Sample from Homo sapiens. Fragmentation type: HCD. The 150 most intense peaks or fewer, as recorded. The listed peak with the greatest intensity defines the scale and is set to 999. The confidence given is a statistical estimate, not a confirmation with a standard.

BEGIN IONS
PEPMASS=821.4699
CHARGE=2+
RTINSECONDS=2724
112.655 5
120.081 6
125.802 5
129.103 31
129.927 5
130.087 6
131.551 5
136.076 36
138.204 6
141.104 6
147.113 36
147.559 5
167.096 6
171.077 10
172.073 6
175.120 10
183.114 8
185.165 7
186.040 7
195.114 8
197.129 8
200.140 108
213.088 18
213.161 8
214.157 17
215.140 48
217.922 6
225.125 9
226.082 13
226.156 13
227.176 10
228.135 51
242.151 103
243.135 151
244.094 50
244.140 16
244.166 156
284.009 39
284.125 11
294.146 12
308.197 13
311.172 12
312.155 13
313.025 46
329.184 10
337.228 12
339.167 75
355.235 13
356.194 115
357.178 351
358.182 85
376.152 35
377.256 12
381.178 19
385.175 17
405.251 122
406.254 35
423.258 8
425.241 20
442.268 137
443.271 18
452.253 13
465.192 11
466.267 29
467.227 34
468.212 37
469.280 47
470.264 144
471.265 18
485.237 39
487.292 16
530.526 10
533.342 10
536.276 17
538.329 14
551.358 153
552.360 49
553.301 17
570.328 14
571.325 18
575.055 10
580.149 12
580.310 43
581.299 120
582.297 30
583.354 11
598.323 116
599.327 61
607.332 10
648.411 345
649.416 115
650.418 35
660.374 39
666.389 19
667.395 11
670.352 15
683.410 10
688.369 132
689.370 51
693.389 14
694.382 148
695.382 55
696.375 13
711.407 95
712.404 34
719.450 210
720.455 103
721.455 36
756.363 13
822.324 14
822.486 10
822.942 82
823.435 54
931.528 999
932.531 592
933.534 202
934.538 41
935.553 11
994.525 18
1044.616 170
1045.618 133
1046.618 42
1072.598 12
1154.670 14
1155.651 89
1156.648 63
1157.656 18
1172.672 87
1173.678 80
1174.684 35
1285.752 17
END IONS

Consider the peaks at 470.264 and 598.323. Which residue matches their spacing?
Here the gap is 128.059, a match for glutamine (Q) with its residue mass of 128.059.

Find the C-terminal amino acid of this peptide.
K, that is, lysine.

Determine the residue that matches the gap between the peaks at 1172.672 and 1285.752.
The gap is 113.080, which matches leucine or isoleucine (L/I), residue mass 113.084.

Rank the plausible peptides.
1. LENIQIPDAPPPIPK | 99%

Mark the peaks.
m/z 129.10: y1-18
m/z 130.09: y1-17
m/z 147.11: y1
m/z 195.11: PP internal
m/z 200.14: NI-28 internal
m/z 213.09: PD internal
m/z 214.16: IQ-28 internal
m/z 215.14: a2
m/z 225.13: b2-18
m/z 226.08: EN-18 internal
m/z 226.16: y2-18
m/z 228.14: NI internal
m/z 242.15: IQ internal
m/z 243.14: b2
m/z 244.09: EN internal
m/z 244.14: b2 13C
m/z 244.17: y2
m/z 284.13: PDA internal
m/z 308.20: PPI internal
m/z 329.18: a3
m/z 339.17: b3-18
m/z 355.24: IQI internal
m/z 356.19: NIQ internal
m/z 357.18: b3
m/z 358.18: b3 13C
m/z 381.18: PDAP internal
m/z 405.25: PPPI internal
m/z 406.25: PPPI internal 13C
m/z 442.27: a4
m/z 443.27: a4 13C
m/z 452.25: b4-18
m/z 466.27: y9^2+
m/z 469.28: NIQI internal
m/z 470.26: b4
m/z 471.27: b4 13C
m/z 485.24: ENIQ internal
m/z 551.36: y5
m/z 552.36: y5 13C
m/z 570.33: a5
m/z 580.31: b5-18
m/z 581.30: b5-17
m/z 598.32: b5
m/z 599.33: b5 13C
m/z 648.41: y6
m/z 649.42: y6 13C
m/z 650.42: y6 13C2
m/z 683.41: a6
m/z 693.39: b6-18
m/z 694.38: b6-17
m/z 695.38: b6-17 13C
m/z 711.41: b6
m/z 712.40: b6 13C
m/z 719.45: y7
m/z 720.46: y7 13C
m/z 721.46: y7 13C2
m/z 931.53: y9
m/z 932.53: y9 13C
m/z 933.53: y9 13C2
m/z 934.54: y9 13C3
m/z 994.53: b9
m/z 1044.62: y10
m/z 1045.62: y10 13C
m/z 1046.62: y10 13C2
m/z 1154.67: y11-18
m/z 1155.65: y11-17
m/z 1156.65: y11-17 13C
m/z 1157.66: y11-17 13C2
m/z 1172.67: y11
m/z 1173.68: y11 13C
m/z 1174.68: y11 13C2
m/z 1285.75: y12

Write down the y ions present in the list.
y1, y2, y5, y6, y7, y9, y10, y11 and y12.

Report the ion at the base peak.
It is y9 at m/z 931.528: the last 9 residues (PDAPPPIPK), charge 1+.

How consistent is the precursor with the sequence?
Calculation gives m/z 821.4642, hence an error of +7.0 ppm.